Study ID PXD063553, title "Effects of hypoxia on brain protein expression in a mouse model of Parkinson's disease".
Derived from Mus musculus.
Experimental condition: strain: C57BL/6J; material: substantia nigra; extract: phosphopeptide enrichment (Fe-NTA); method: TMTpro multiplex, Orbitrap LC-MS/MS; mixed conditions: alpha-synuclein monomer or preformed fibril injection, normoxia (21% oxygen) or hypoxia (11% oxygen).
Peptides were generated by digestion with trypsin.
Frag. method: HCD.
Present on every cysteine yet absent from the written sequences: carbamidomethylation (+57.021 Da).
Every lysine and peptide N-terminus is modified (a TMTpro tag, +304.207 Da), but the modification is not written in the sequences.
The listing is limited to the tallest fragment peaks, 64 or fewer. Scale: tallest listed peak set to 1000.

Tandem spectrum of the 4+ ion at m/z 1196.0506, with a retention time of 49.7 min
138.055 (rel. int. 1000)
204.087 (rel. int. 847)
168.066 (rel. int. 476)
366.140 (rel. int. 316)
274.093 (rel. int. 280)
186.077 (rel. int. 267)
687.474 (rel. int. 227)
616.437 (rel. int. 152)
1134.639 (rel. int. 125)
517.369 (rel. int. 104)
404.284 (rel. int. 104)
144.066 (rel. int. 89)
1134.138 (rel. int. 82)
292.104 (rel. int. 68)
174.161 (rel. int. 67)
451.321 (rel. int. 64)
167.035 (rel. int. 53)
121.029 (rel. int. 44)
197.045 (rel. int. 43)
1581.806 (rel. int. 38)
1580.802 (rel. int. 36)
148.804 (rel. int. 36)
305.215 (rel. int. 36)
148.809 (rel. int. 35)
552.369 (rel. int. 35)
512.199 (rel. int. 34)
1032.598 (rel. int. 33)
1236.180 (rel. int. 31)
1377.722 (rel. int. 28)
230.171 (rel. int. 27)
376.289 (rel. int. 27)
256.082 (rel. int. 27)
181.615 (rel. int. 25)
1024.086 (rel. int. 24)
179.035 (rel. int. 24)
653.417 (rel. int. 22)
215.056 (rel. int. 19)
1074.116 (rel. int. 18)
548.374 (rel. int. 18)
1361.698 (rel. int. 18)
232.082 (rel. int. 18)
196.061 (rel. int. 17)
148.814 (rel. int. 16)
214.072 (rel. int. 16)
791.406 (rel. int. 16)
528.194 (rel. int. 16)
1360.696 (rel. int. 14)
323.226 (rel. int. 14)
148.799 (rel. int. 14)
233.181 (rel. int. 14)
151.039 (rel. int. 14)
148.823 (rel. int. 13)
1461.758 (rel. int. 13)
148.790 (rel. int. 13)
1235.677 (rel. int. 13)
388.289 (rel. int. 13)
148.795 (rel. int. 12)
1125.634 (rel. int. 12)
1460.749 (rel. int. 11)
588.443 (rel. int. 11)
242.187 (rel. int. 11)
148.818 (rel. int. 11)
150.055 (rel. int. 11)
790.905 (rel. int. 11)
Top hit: VLVAPPSEEAN(HexNAc5Hex6Fuc1NeuAc2)TTK at M+1 (prob. 90%)
Modified residues: an N-glycan of composition HexNAc5Hex6Fuc1NeuAc2 on N11
Molecular formula: C183[13C]14H325N25[15N]4O104
Share of listed intensity explained: 85%
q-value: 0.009
From protein: Excitatory amino acid transporter 2 (Slc1a2, P43006)
Species: Mus musculus
Order not fixed by the main ion series: P5-N11
Marked peaks:
138.055  HexNAc fragment oxonium
144.066  HexNAc fragment oxonium
168.066  HexNAc-2H2O oxonium
186.077  HexNAc-H2O oxonium
204.087  HexNAc oxonium
274.093  NeuAc-H2O oxonium
292.104  NeuAc oxonium
305.215  cleaved tag
366.140  HexHexNAc oxonium
376.289  a1+
404.284  b1+
451.321  y1+
512.199  HexHexNAcFuc oxonium
517.369  b2+
528.194  Hex2HexNAc oxonium
552.369  y2+
588.443  a3+
616.437  b3+
653.417  y3+
687.474  b4+
1032.598  Y0++
1134.138  Y1++
1134.639  Y1++ 13C
1235.677  Y2++
1236.180  Y2++ 13C
1360.696  y10-NH3+
1361.698  y10-NH3+ 13C
1377.722  y10+